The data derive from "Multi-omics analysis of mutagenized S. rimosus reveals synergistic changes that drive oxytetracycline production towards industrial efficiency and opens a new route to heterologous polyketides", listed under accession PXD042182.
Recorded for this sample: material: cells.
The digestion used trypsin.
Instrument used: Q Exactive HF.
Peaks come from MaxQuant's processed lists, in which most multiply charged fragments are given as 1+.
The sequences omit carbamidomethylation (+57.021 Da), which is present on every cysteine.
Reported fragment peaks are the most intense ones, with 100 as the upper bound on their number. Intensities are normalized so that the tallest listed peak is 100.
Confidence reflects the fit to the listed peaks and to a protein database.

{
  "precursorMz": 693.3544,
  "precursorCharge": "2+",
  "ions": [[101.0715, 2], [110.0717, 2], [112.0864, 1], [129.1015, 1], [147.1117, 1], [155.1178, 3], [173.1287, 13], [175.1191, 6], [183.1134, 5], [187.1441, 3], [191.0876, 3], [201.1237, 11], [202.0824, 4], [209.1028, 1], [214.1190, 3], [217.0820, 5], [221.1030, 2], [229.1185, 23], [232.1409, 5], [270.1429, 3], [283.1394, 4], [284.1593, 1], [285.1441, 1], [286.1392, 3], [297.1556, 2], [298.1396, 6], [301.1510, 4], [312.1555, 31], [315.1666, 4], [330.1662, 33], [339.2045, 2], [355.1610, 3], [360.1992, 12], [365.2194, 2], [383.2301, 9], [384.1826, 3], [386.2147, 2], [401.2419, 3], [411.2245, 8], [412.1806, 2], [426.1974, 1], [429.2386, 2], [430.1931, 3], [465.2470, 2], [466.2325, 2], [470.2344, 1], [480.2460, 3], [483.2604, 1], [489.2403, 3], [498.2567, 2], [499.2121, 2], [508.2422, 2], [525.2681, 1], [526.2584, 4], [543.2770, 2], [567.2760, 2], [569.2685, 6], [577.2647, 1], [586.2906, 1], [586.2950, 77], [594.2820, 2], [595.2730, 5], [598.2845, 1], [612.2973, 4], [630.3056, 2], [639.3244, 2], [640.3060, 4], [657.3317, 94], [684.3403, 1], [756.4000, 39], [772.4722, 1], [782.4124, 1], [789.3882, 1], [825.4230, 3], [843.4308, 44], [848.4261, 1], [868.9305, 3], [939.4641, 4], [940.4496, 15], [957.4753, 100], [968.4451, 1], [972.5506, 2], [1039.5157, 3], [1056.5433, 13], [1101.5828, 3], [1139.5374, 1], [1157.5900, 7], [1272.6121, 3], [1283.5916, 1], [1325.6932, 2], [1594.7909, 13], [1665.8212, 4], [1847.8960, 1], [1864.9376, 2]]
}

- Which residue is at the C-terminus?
  That is arginine (R).

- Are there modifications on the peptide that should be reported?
  The answer is no.

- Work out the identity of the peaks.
  101.0715 → immonium Q
112.0864 → immonium R-NH3
175.1191 → y1
201.1237 → a2
202.0824 → NS internal
214.1190 → VN internal
217.0820 → DT internal
229.1185 → b2
232.1409 → y2
283.1394 → VNS-H2O internal
297.1556 → TVN-H2O internal
298.1396 → APE internal
301.1510 → VNS internal
312.1555 → b3-H2O
315.1666 → TVN internal
330.1662 → b3
355.1610 → PEQ internal
360.1992 → y3
401.2419 → a4
411.2245 → b4-H2O
412.1806 → PEQG internal
426.1974 → APEQ internal
429.2386 → b4
430.1931 → DTVN internal
470.2344 → y9-H2O^2+
489.2403 → y4
525.2681 → b5-H2O
543.2770 → b5
569.2685 → y5-NH3
586.2950 → y5
612.2973 → b6-H2O
630.3056 → b6
639.3244 → y6-H2O
640.3060 → y6-NH3
657.3317 → y6
756.4000 → y7
825.4230 → y8-H2O
843.4308 → y8
939.4641 → y9-H2O
940.4496 → y9-NH3
957.4753 → y9
1039.5157 → y10-NH3
1056.5433 → y10
1157.5900 → y11
1272.6121 → y12

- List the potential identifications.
  LDTVNSVAPEQGR
Confidence in the match: confident, 99%